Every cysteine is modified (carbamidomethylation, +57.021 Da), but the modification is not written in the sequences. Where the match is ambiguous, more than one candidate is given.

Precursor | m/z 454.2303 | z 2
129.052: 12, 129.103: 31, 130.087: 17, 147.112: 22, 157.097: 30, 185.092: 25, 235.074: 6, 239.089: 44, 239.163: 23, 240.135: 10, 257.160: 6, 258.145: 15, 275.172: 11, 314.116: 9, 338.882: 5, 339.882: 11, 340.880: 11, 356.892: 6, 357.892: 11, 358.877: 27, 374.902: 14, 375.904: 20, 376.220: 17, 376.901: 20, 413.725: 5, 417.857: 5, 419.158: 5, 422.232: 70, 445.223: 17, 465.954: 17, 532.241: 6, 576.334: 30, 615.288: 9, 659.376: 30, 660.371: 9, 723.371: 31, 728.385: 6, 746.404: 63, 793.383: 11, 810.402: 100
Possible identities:
1) PSM[Oxidation]SLTQK, firm
Formula: C37H66N10O14S; Calculated mass: 906.4481 Da; Explained intensity: 67%; Source protein: 182 kDa tankyrase-1-binding protein (TNKS1BP1, Q9C0C2); Species: Homo sapiens; Observed mass: 906.446 Da; Order not shown by the fragments: none
Ion assignments:
- y(1)-18, 129.103
- y(1)-17, 130.087
- y(1), 147.112
- a(2), 157.097
- b(2), 185.092
- int. SM[Oxidation], 235.074
- y(2)-18, 257.160
- y(2)-17, 258.145
- y(2), 275.172
- b(3)-18, 314.116
- y(3), 376.220
- b(4), 419.158
- precursor-64^2, 422.232
- precursor-18^2, 445.223
- b(5), 532.241
- y(5), 576.334
- y(6)-64, 659.376
- y(6), 723.371
- y(7)-64, 746.404
- y(7)-17, 793.383
- y(7), 810.402

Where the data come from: The biological material was derived from Homo sapiens. Fragmentation by HCD.